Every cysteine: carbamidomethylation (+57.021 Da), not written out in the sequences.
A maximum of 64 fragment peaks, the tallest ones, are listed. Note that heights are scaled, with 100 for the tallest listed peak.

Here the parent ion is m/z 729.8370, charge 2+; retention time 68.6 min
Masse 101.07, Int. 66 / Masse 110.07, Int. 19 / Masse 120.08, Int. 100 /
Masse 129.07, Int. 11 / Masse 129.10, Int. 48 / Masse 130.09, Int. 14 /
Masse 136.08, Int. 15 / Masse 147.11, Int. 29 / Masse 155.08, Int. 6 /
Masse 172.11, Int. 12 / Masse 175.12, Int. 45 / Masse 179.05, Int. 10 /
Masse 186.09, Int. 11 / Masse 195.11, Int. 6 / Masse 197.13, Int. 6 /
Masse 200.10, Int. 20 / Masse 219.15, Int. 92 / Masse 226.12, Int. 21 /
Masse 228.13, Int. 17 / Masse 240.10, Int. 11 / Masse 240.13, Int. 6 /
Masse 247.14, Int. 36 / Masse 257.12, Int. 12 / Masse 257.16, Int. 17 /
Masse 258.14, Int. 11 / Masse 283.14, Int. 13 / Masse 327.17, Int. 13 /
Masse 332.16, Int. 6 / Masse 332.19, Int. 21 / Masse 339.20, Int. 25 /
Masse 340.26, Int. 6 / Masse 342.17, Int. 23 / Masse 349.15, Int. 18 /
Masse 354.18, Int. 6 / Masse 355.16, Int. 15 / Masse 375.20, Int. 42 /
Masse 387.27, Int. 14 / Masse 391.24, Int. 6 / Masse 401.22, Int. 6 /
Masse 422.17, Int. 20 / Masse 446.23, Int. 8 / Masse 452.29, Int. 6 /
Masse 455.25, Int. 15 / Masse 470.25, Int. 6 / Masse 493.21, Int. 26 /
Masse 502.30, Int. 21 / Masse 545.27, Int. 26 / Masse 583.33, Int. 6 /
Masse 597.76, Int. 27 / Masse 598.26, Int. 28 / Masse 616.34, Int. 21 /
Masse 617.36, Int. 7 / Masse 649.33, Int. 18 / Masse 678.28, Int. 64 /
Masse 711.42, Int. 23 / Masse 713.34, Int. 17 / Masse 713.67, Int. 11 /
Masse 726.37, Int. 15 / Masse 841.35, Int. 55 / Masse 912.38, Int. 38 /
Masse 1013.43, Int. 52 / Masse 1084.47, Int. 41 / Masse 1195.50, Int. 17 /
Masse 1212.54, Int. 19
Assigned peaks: 147.11 -> y1+, 422.17 -> y3+, 493.21 -> y4+, 678.28 -> y6+, 841.35 -> y7+, 912.38 -> y8+, 1013.43 -> y9+, 1084.47 -> y10+, 247.14 -> b2+, 375.20 -> b3+, 446.23 -> b4+, 129.10 -> y1-H2O+, 130.09 -> y1-NH3+, 1195.50 -> y11-NH3+, 597.76 -> y11-H2O++, 219.15 -> a2+, 172.11 -> internal-QA-CO, 186.09 -> internal-GQ, 200.10 -> internal-QA, 228.13 -> internal-VQ, 257.12 -> internal-GQA, 101.07 -> immonium Q, 120.08 -> immonium F, 136.08 -> immonium Y, 598.26 -> y11-H2O++ isotope
Interpretation: FVQATAYGQACDK [0.99]
Calculated mass: 1457.6609 Da | Mass error: -1.0 ppm | Stretches of unproven order: F1-V2, G8-Q9, C11-D12

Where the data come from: Sample from Homo sapiens. Sample conditions: strain: K562; treatment: none (nuclear proteome); extract: nuclear extract, FASP digest; method: label-free, SAX fractionation; fraction: SAX pH 11. Ions fragmented via HCD.